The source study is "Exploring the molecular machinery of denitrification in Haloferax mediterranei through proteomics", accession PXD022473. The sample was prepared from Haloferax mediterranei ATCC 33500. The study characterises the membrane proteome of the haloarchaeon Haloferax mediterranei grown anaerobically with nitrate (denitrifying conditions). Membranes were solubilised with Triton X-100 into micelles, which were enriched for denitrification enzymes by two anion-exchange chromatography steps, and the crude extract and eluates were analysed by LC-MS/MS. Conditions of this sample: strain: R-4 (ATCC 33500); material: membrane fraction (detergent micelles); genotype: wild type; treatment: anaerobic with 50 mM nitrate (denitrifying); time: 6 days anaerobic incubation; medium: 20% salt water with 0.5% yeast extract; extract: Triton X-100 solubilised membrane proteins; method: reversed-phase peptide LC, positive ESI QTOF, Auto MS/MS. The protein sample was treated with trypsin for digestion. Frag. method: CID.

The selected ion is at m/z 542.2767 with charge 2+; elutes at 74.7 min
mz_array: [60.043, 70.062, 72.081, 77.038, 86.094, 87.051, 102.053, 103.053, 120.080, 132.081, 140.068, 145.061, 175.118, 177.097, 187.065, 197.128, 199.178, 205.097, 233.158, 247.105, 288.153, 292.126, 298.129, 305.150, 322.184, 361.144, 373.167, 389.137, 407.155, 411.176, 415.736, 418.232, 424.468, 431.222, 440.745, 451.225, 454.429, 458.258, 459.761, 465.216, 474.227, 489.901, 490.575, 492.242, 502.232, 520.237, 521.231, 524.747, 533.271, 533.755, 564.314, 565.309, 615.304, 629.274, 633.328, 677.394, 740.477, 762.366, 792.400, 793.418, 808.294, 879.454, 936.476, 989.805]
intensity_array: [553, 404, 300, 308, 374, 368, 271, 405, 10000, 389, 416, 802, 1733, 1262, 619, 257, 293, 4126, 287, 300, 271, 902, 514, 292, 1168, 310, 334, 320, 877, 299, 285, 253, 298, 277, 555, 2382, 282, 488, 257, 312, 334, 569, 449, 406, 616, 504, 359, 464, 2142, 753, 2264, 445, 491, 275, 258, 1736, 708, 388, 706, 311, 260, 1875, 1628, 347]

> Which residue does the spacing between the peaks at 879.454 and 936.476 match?
The difference is 57.022, which corresponds to glycine (G), residue mass 57.021.

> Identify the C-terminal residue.
Residue: arginine (R).

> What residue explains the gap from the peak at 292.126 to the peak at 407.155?
With a residue mass of 115.027, aspartate (D) matches the gap of 115.029.

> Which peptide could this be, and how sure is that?
FGSDLLEFR (very strong, 99%)

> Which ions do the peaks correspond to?
60.043 -> imm. S, 86.094 -> imm. L/I, 102.053 -> imm. E, 120.080 -> imm. F, 145.061 -> GS internal, 175.118 -> y1, 205.097 -> b2, 292.126 -> b3, 322.184 -> y2, 407.155 -> b4, 431.222 -> y7-H2O^2, 451.225 -> y3, 492.242 -> a5, 502.232 -> b5-H2O, 520.237 -> b5, 533.271 -> precursor-H2O^2, 533.755 -> precursor-NH3^2, 564.314 -> y4, 615.304 -> b6-H2O, 633.328 -> b6, 677.394 -> y5, 762.366 -> b7, 879.454 -> y7, 936.476 -> y8

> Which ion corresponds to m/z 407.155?
The peak at m/z 407.155 is b4: the first 4 residues (FGSD), charge 1+.

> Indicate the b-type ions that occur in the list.
b2, b3, b4, b5, b6 and b7.

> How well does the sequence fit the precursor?
theoretical_mz=542.2771; error=-0.7 ppm.

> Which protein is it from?
Uncharacterized protein (HFX_6434, I3RBE3), residues 94 to 102 (other genes whose proteins hold it: 1).